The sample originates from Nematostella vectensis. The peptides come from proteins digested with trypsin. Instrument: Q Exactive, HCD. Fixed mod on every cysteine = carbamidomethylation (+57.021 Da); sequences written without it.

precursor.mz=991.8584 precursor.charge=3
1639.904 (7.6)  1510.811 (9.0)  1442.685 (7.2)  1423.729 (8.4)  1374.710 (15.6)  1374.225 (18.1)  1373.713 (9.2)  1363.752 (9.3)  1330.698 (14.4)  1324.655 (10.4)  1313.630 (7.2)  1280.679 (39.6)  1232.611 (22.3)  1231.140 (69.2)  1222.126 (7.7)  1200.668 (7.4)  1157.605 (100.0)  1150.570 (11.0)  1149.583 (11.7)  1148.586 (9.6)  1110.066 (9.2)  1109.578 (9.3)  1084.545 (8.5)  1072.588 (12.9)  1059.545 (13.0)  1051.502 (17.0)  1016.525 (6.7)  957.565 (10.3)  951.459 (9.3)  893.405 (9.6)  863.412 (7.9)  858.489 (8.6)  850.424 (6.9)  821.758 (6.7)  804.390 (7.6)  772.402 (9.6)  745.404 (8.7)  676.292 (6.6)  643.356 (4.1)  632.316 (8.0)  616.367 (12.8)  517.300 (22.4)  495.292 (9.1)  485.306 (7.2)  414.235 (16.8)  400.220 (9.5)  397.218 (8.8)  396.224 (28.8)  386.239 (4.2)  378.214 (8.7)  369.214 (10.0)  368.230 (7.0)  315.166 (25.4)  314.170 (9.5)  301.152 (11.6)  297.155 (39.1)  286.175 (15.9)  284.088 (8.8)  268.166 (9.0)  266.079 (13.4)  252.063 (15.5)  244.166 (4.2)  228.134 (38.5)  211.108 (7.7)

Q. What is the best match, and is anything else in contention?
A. LNSVVFPVSYNDKFYKDVLEVGELAK
Assignment confidence: very high

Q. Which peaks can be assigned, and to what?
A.
- b2-NH3, 211.11
- b2, 228.13
- int(SVV-H2O), 268.17
- int(SVV), 286.18
- b3-H2O, 297.16
- int(NSV), 301.15
- int(ELA), 314.17
- b3, 315.17
- a4, 386.24
- b4-H2O, 396.22
- int(NSVV), 400.22
- b4, 414.24
- b5-H2O, 495.29
- y5, 517.30
- y6, 616.37
- b6-NH3, 643.36
- int(PVSYND), 676.29
- y7, 745.40
- y8, 858.49
- y9, 957.57
- y18 2+, 1059.55
- y10, 1072.59
- y20-H2O 2+, 1148.59
- y20 2+, 1157.61
- y11, 1200.67
- y21-H2O 2+, 1222.13
- y21 2+, 1231.14
- y22 2+, 1280.68
- y12, 1363.75
- y24 2+, 1373.71
- y24 2+ isotope, 1374.23
- y13, 1510.81